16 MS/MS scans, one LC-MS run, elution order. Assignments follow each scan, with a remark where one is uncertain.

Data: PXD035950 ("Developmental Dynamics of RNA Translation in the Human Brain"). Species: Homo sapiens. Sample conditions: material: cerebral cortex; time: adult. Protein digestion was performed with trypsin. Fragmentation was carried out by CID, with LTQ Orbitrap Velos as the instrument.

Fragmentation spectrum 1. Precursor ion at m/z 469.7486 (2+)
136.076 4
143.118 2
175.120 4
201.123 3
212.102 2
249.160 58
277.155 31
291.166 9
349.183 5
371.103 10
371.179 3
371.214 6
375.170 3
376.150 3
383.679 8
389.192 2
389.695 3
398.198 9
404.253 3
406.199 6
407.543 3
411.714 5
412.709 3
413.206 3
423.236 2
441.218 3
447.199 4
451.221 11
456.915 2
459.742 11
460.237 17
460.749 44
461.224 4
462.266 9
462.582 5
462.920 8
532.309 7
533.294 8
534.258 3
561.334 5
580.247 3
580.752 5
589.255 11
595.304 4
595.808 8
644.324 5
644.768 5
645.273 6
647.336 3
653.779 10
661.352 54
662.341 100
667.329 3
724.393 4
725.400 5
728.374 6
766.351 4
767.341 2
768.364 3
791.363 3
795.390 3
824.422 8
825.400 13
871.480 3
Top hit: IYEAMRR (prob. 90%)
Interpreted peaks:
175.120 y1 +R
462.266 y3 +MR
533.294 y4 +A
662.341 y5 +E
825.400 y6 +Y
413.206 y6^2+
277.155 b2 +IY
406.199 b3 +E
644.324 y5-H2O
249.160 a2
460.749 prec-H2O^2+
136.076 Imm-Y

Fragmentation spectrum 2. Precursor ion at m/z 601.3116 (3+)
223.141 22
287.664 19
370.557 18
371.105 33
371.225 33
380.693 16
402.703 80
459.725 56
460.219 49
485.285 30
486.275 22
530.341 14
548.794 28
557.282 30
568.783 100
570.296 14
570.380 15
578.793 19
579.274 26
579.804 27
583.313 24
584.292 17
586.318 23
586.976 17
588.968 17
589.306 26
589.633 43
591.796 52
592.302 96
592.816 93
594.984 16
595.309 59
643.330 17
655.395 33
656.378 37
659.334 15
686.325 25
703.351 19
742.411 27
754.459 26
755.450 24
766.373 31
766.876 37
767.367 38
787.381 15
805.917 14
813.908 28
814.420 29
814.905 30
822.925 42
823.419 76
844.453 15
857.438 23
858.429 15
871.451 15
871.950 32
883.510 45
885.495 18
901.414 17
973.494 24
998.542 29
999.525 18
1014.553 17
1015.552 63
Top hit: RLSQIGVEN[Deamidated]TEENRR (prob. 95%)
Interpreted peaks:
223.141 y3^2+ +NRR
287.664 y4^2+ +E
703.351 y5 +E
402.703 y6^2+ +T
460.219 y7^2+ +N[Deamidated]
659.334 y11^2+
766.876 y13^2+ +SQ
823.419 y14^2+ +L
485.285 b4
655.395 b6 +IG
754.459 b7 +V
883.510 b8 +E
998.542 b9 +N[Deamidated]
814.420 b14^2+
557.282 y4-NH3
686.325 y5-NH3
787.381 y6-NH3
901.414 y7-H2O
814.905 y14-NH3^2+
595.309 prec-H2O^3+

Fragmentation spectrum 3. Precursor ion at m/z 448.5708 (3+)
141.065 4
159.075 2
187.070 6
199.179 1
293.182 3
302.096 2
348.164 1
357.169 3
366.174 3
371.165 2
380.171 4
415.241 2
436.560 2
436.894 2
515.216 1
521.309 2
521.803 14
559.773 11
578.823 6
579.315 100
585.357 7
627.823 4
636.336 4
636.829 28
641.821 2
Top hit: ADDGRPFPQ[Deamidated]VIK (prob. 85%) / something unlisted (prob. 15%)
Interpreted peaks:
585.357 y5
293.182 y5^2+
415.241 y7^2+ +PF
521.803 y9^2+ +GR
579.315 y10^2+ +D
636.829 y11^2+ +D
187.070 b2 +AD
302.096 b3 +D
515.216 b5 +GR
380.171 b7^2+ +PF
627.823 y11-H2O^2+
371.165 b7-H2O^2+
159.075 a2

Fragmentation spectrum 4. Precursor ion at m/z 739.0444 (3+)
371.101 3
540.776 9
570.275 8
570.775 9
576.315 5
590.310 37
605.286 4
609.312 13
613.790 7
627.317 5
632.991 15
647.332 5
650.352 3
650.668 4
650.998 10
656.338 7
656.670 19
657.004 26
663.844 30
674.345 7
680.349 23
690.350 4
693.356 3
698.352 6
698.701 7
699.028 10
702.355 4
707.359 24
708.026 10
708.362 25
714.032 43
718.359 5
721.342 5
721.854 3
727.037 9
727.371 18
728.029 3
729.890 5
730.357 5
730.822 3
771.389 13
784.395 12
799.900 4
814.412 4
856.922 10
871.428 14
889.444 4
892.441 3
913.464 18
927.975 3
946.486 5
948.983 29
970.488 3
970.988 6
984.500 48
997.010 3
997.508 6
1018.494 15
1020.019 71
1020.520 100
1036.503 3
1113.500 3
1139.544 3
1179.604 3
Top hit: TKEQASHLGGAVFSGAGNIAAATG (prob. 90%)
Interpreted peaks:
674.345 y8
889.444 y11 +SGA
1036.503 y12 +F
540.776 b11^2+
1179.604 b12 +V
590.310 b12^2+
663.844 b13^2+ +F
707.359 b14^2+ +S
771.389 b16^2+ +GA
799.900 b17^2+ +G
856.922 b18^2+ +N
913.464 b19^2+ +I
948.983 b20^2+ +A
984.500 b21^2+ +A
1020.019 b22^2+ +A
656.338 y8-H2O
727.371 y9-H2O
784.395 y10-H2O
871.428 y11-H2O
1018.494 y12-H2O
698.352 b14-H2O^2+
1020.520 b22^2+ isotope

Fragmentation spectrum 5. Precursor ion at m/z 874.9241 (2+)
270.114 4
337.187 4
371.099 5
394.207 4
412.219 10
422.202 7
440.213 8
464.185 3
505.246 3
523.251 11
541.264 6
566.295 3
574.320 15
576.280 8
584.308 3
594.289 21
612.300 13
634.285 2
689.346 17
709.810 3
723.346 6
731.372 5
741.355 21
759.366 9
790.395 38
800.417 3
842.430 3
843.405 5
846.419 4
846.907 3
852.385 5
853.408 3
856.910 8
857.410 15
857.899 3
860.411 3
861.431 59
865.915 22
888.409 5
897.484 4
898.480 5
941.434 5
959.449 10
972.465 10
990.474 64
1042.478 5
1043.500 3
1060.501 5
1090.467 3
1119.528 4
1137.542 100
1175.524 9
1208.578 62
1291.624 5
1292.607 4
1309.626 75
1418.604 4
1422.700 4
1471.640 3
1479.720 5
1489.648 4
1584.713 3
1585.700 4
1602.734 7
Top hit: GPDGLTAFEATDNQ[Deamidated]AIK (prob. 65%) / GPDGLTAFEATDN[Deamidated]QAIK (prob. 30%)
Interpreted peaks for the first candidate:
574.320 y5
689.346 y6 +D
790.395 y7 +T
861.431 y8 +A
990.474 y9 +E
1137.542 y10 +F
1208.578 y11 +A
1309.626 y12 +T
1422.700 y13 +L
1479.720 y14 +G
846.419 y16^2+ +PD
440.213 b5
541.264 b6 +T
612.300 b7 +A
759.366 b8 +F
888.409 b9 +E
959.449 b10 +A
1060.501 b11 +T
1175.524 b12 +D
1418.604 b14 +NQ[Deamidated]
1489.648 b15 +A
1602.734 b16 +I
972.465 y9-H2O
1119.528 y10-H2O
1291.624 y12-H2O
1292.607 y12-NH3
731.372 y14-H2O^2+
422.202 b5-H2O
523.251 b6-H2O
594.289 b7-H2O
741.355 b8-H2O
941.434 b10-H2O
1042.478 b11-H2O
1471.640 b15-H2O
1584.713 b16-H2O
1585.700 b16-NH3
412.219 a5
584.308 a7
860.411 a9
865.915 prec-H2O^2+

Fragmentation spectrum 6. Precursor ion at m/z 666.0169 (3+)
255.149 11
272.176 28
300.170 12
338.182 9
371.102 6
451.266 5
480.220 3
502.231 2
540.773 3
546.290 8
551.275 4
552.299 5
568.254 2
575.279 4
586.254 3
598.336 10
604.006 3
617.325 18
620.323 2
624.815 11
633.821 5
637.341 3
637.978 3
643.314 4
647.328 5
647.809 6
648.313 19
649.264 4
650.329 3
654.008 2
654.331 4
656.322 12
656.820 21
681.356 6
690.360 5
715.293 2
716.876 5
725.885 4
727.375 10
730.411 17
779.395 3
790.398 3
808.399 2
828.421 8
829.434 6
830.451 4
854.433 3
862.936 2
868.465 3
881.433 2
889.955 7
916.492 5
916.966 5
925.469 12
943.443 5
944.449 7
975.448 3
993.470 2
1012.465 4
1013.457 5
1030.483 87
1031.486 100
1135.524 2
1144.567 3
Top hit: GTLSDEHAGVISVLAQ[Deamidated]QAAK (prob. 20%) / GTLSDEHAGVISVLAQQ[Deamidated]AAK (prob. 10%) / something unlisted (prob. 70%)
Interpreted peaks for the first candidate:
546.290 y5
617.325 y6 +A
730.411 y7 +L
916.492 y9 +SV
862.936 y17^2+
540.773 b11^2+
633.821 b13^2+ +SV
690.360 b14^2+ +L
725.885 b15^2+ +A
790.398 b16^2+ +Q[Deamidated]
854.433 b17^2+ +Q
889.955 b18^2+ +A
925.469 b19^2+ +A
575.279 b12-H2O^2+
624.815 b13-H2O^2+
681.356 b14-H2O^2+
716.876 b15-H2O^2+
881.433 b18-NH3^2+
916.966 b19-NH3^2+

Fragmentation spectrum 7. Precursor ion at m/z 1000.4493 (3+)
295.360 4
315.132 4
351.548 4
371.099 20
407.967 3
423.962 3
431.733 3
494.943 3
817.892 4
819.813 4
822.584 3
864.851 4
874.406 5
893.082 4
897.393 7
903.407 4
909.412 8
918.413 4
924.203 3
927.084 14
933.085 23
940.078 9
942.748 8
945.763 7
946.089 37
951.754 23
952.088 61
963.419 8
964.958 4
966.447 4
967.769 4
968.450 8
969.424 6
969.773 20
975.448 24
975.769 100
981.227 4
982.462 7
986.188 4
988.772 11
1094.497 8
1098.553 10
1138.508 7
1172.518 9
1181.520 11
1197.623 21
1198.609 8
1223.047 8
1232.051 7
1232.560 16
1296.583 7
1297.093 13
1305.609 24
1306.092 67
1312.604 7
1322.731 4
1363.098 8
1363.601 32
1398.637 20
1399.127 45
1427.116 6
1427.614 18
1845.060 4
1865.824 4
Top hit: GILGYTEHQVVSSDFNSDTHSSTFDAGAG (prob. 90%)
Interpreted peaks:
1098.553 b10
1197.623 b11 +V
874.406 b16^2+
975.448 b18^2+ +SD
1094.497 b20^2+ +TH
1181.520 b22^2+ +SS
1232.051 b23^2+ +T
1305.609 b24^2+ +F
1363.098 b25^2+ +D
1398.637 b26^2+ +A
1427.116 b27^2+ +G
982.462 b9-NH3
909.412 b17-NH3^2+
966.447 b18-H2O^2+
1172.518 b22-H2O^2+
1223.047 b23-H2O^2+
1296.583 b24-H2O^2+
1297.093 b24-NH3^2+
1232.560 b23^2+ isotope
1399.127 b26^2+ isotope
1427.614 b27^2+ isotope

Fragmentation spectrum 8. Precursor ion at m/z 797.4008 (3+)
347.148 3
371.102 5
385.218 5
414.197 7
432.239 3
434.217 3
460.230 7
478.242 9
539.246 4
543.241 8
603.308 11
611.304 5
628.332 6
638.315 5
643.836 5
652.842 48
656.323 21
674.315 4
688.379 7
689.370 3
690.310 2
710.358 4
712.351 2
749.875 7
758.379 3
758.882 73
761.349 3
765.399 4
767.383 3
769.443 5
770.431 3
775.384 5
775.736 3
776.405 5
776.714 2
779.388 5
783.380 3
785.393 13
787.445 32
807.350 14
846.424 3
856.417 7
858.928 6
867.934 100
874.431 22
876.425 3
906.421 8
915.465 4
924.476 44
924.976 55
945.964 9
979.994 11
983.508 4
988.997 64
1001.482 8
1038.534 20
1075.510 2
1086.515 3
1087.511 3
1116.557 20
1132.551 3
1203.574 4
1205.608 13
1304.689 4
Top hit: GGAEVQ[Deamidated]IFAPDVPQMHVIDHTK (prob. 90%)
Interpreted peaks:
385.218 y3 +HTK
1205.608 y10
603.308 y10^2+
652.842 y11^2+ +V
710.358 y12^2+ +D
758.882 y13^2+ +P
867.934 y15^2+ +FA
924.476 y16^2+ +I
988.997 y17^2+ +Q[Deamidated]
1038.534 y18^2+ +V
414.197 b5
543.241 b6 +Q[Deamidated]
656.323 b7 +I
874.431 b9 +FA
1086.515 b11 +PD
643.836 y11-H2O^2+
749.875 y13-H2O^2+
858.928 y15-H2O^2+
915.465 y16-H2O^2+
979.994 y17-H2O^2+
638.315 b7-H2O
856.417 b9-H2O
628.332 a7
924.976 y16^2+ isotope
1087.511 b11 isotope

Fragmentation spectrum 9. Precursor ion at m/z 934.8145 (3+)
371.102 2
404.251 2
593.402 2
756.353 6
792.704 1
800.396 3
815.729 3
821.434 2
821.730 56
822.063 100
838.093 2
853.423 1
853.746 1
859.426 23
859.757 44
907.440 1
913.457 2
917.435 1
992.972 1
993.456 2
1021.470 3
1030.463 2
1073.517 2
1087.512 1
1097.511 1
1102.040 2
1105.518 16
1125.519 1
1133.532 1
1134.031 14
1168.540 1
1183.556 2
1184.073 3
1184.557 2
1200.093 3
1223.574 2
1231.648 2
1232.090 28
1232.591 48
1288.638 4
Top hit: LILPVGPAGGNQ[Deamidated]M[Oxidation]LEQ[Deamidated]YDKLQDGSIK (prob. 20%) / LILPVGPAGGNQ[Deamidated]M[Oxidation]LEQYDKLQ[Deamidated]DGSIK (prob. 20%) / LILPVGPAGGNQM[Oxidation]LEQ[Deamidated]YDKLQ[Deamidated]DGSIK (prob. 15%) / LILPVGPAGGN[Deamidated]Q[Deamidated]M[Oxidation]LEQYDKLQDGSIK (prob. 10%) / something unlisted (prob. 35%)
Interpreted peaks for the first candidate:
404.251 y4
907.440 y15^2+
992.972 y17^2+ +GN
1021.470 y18^2+ +G
1105.518 y20^2+ +PA
1134.031 y21^2+ +G
1183.556 y22^2+ +V
1232.090 y23^2+ +P
821.730 y23^3+
1288.638 y24^2+ +L
859.426 y24^3+
593.402 b6
1200.093 b22^2+
1073.517 y20-CH4SO^2+
1125.519 y21-NH3^2+
1223.574 y23-NH3^2+
822.063 y23^3+ isotope
859.757 y24^3+ isotope
1232.591 y23^2+ isotope

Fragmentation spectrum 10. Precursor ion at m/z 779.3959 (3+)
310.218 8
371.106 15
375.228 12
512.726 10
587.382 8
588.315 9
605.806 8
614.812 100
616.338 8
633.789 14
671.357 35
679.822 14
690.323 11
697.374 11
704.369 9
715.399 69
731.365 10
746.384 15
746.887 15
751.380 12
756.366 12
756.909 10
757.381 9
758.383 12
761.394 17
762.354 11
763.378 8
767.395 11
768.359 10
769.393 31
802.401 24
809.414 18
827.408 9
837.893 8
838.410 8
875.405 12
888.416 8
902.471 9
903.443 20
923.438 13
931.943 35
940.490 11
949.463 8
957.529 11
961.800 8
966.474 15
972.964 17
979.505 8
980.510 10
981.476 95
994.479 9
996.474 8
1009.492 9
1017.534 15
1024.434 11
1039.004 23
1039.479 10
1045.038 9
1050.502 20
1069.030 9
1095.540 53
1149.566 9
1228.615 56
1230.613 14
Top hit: none found

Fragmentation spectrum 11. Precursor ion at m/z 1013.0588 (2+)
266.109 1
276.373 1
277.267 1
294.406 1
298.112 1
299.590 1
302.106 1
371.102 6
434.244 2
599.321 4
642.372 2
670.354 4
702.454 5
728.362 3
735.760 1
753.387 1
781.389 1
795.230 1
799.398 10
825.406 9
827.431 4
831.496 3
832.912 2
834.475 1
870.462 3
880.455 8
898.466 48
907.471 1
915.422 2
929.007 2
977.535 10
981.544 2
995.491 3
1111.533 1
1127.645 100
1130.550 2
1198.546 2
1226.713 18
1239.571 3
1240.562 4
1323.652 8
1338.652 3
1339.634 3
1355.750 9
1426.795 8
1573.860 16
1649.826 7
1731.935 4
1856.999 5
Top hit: APPSVFAEVPQAQ[Deamidated]PVLVFK (prob. 95%)
Interpreted peaks:
702.454 y6
831.496 y7 +Q[Deamidated]
1127.645 y10 +PQA
1226.713 y11 +V
1355.750 y12 +E
1426.795 y13 +A
1573.860 y14 +F
1856.999 y17 +PSV
929.007 y17^2+
977.535 y18^2+ +P
599.321 b6
670.354 b7 +A
799.398 b8 +E
898.466 b9 +V
1323.652 b13
1731.935 b17
434.244 b5-H2O
781.389 b8-H2O
880.455 b9-H2O

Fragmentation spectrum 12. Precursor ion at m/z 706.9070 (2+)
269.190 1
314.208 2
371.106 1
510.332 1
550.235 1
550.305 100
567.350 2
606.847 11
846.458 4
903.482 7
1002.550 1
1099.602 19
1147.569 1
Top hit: SLIPVGPIQWFR (prob. 90%)
Interpreted peaks:
846.458 y6
903.482 y7 +G
1002.550 y8 +V
1099.602 y9 +P
550.305 y9^2+
606.847 y10^2+ +I
314.208 b3 +SLI
510.332 b5 +PV
567.350 b6 +G

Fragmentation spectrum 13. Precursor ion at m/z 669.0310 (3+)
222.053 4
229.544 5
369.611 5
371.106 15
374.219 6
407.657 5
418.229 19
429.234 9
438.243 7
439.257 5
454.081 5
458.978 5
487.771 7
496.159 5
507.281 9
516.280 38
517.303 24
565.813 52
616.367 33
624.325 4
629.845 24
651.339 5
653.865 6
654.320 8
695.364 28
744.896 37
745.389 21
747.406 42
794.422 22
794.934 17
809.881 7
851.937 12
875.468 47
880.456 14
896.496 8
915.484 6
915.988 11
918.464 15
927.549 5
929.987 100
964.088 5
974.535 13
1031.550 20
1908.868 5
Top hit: RLGFSEVELVQMVVDGVK (prob. 99%)
Interpreted peaks:
418.229 y4
517.303 y5 +V
616.367 y6 +V
747.406 y7 +M
875.468 y8 +Q
974.535 y9 +V
487.771 y9^2+
918.464 b8
1031.550 b9 +L
516.280 b9^2+
565.813 b10^2+ +V
629.845 b11^2+ +Q
695.364 b12^2+ +M
744.896 b13^2+ +V
794.422 b14^2+ +V
851.937 b15^2+ +D
880.456 b16^2+ +G
929.987 b17^2+ +V
429.234 y8-H2O^2+
915.988 y17-H2O^2+

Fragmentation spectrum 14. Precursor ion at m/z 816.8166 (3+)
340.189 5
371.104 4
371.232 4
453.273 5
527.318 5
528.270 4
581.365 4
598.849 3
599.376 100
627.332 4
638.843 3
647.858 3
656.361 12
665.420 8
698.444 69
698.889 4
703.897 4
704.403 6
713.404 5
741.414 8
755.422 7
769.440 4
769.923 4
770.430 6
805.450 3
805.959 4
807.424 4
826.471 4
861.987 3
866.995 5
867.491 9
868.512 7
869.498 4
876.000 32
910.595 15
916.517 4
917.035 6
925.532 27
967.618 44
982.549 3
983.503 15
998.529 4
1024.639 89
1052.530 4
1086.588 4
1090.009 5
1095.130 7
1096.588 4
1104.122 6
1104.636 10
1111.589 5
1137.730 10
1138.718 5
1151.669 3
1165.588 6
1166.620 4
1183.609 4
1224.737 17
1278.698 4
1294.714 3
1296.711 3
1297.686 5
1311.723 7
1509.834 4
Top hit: IKPSTLQ[Deamidated]VENISIGGVLVPLELK (prob. 95%)
Interpreted peaks:
599.376 y5
698.444 y6 +V
910.595 y8 +VL
967.618 y9 +G
1024.639 y10 +G
1137.730 y11 +I
1104.122 y21^2+
527.318 b5
769.440 b7 +LQ[Deamidated]
868.512 b8 +V
1111.589 b10 +EN
1311.723 b12 +IS
656.361 b12^2+
741.414 b14^2+ +IG
769.923 b15^2+ +G
876.000 b17^2+ +VL
925.532 b18^2+ +V
1095.130 b21^2+ +PLE
1151.669 b22^2+ +L
371.232 y3-H2O
581.365 y5-H2O
703.897 b13-H2O^2+
866.995 b17-H2O^2+
867.491 b17-NH3^2+
453.273 internal-PLEL
627.332 internal-PSTLQ[Deamidated]V
704.403 b13-H2O^2+ isotope
770.430 b15^2+ isotope

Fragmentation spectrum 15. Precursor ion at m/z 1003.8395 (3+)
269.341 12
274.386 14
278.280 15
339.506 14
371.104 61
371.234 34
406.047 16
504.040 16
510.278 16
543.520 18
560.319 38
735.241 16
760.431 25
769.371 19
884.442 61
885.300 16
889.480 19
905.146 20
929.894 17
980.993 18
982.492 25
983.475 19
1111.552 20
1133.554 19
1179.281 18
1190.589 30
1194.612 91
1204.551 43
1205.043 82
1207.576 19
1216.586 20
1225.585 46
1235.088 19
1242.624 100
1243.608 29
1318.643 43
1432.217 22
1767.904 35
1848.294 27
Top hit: SGERQ[Deamidated]PIQITMPFTDIGTFETVWQVK (prob. 65%) / SGERQPIQ[Deamidated]ITMPFTDIGTFETVWQVK (prob. 15%) / something unlisted (prob. 20%)
Interpreted peaks for the first candidate:
560.319 y4
760.431 y6 +TV
889.480 y7 +E
1194.612 y10 +GTF
1767.904 y15
884.442 y15^2+
769.371 b7
1111.552 b10 +QIT
1242.624 b11 +M
1225.585 b22^2+
1318.643 b23^2+ +W
1432.217 b25^2+ +QV
1216.586 b22-H2O^2+

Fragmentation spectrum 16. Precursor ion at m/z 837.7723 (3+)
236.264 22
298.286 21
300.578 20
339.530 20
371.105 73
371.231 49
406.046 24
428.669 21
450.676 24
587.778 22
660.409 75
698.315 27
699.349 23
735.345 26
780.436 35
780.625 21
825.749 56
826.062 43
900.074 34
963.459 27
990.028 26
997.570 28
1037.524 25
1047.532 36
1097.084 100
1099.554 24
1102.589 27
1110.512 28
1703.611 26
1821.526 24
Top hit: TLDREVIAVYQLFVETTDVN[Deamidated]GK (prob. 45%) / something unlisted (prob. 55%)
Interpreted peaks:
735.345 y7
963.459 y9 +VE
1110.512 y10 +F
997.570 b9
990.028 b17^2+
1047.532 b18^2+ +D
1097.084 b19^2+ +V